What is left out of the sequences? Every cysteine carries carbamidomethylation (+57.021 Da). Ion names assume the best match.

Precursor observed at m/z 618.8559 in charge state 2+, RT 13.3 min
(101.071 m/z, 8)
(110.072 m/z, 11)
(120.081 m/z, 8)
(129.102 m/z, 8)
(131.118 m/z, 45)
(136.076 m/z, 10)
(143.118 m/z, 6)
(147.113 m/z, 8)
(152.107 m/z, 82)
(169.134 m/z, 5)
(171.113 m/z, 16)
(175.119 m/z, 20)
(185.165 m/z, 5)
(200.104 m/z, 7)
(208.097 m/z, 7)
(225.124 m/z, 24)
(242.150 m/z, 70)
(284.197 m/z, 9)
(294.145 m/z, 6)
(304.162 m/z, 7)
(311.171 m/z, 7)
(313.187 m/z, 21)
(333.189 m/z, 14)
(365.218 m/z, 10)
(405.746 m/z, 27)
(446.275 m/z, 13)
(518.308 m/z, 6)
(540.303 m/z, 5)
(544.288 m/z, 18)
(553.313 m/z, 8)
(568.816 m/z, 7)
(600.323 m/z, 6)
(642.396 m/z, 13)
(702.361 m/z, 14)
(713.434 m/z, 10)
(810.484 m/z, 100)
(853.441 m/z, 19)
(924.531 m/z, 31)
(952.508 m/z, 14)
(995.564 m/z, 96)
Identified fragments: y1 at 175.119 | y3 at 333.189 | y4 at 446.275 | y5 at 642.396 | y6 at 713.434 | y7 at 810.484 | y7²⁺ at 405.746 | y8 at 924.531 | y9 at 995.564 | b2 at 242.150 | b3 at 313.187 | y10-H2O²⁺ at 553.313 | b2-NH3 at 225.124 | int. QA at 200.104 | int. PAK[Crotonyl] at 365.218 | immonium Q at 101.071
What it could be: {"LQANPAK[Crotonyl]IASR": 0.99}
Theoretical neutral mass: 1235.6986 Da | Precursor mass error: -1.1 ppm | Intensity explained: 59% | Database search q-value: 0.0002 | From protein: Transketolase 1 (tktA, P27302) | Measured neutral mass: 1235.697 Da | Residues the ladder does not order: L1-Q2, A9-S10

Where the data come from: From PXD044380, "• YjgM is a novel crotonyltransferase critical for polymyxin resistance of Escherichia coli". Taxonomy: Escherichia coli. The sample: material: whole-cell protein; genotype: wild type; extract: crotonyl-lysine peptide enrichment. The sample was digested using trypsin. Fragmentation by HCD; spectra measured on Q Exactive.